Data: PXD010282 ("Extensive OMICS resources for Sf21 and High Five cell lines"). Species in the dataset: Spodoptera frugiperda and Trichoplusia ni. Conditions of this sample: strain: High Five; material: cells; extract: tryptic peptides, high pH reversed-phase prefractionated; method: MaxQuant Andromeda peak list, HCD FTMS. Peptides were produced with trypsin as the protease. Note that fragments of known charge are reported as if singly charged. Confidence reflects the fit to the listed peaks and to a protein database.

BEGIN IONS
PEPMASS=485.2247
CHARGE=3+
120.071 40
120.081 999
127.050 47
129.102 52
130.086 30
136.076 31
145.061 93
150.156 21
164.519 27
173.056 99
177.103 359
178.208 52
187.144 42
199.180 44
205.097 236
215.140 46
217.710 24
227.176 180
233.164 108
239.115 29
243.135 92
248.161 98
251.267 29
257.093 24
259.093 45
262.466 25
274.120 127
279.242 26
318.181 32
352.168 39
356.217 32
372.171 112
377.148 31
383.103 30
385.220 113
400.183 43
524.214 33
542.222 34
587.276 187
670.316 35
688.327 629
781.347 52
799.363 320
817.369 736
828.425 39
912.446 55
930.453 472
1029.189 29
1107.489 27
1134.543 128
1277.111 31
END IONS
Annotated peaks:
m/z 248.161: y2 +TK
m/z 385.220: y3 +H
m/z 587.276: y5 +SD
m/z 688.327: y6 +T
m/z 817.369: y7 +E
m/z 930.453: y8 +I
m/z 1134.543: y10 +GF
m/z 173.056: b2 +DG
m/z 377.148: b4 +FG
m/z 524.214: b5 +F
m/z 129.102: y1-H2O
m/z 130.086: y1-NH3
m/z 670.316: y6-H2O
m/z 799.363: y7-H2O
m/z 400.183: y7-H2O²⁺
m/z 912.446: y8-H2O
m/z 145.061: a2
m/z 177.103: internal-GF-CO
m/z 205.097: internal-GF
m/z 215.140: internal-IE-CO
m/z 239.115: internal-HT
m/z 243.135: internal-IE
m/z 318.181: internal-GFI
m/z 352.168: internal-FGF
m/z 120.081: imm F
Leading candidate: DGFGFIETSDHTK (confidence 99%)
Elemental formula: C64H92N16O23
Calculated monoisotopic mass: 1452.6521 Da
Species: Trichoplusia ni
Neutral mass: 1452.652 Da